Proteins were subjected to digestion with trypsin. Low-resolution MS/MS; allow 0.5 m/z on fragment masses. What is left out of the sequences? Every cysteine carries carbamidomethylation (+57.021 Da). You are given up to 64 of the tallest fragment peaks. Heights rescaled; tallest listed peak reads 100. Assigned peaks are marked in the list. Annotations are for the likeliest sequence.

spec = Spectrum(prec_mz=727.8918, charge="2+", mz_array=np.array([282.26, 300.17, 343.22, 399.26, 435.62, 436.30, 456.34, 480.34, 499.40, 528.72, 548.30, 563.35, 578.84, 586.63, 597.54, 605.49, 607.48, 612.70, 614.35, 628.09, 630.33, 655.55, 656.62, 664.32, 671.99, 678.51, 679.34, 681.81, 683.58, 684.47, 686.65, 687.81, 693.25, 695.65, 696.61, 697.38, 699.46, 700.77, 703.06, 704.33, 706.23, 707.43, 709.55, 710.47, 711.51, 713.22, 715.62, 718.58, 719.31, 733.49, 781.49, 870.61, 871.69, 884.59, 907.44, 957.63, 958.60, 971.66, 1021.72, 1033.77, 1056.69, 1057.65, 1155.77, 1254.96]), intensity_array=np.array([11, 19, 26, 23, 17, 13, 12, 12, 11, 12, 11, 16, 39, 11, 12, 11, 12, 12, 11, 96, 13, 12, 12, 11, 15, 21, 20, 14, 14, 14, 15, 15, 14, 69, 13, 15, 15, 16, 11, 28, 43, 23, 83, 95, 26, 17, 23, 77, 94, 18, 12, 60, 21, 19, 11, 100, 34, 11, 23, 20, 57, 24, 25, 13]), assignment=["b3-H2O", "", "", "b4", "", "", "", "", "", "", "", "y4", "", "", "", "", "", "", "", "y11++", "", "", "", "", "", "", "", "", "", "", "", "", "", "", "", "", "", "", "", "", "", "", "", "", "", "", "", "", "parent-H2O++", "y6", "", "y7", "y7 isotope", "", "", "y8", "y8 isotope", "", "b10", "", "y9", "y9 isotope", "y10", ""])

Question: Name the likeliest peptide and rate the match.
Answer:
1. TVVVVSHGLEQMR, high

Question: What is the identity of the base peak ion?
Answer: What appears at m/z 957.63 is y8, namely the last 8 residues (SHGLEQMR), charge 1+.

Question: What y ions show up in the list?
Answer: y4, y6, y7, y8, y9, y10 and y11.

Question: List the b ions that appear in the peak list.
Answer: b4 and b10.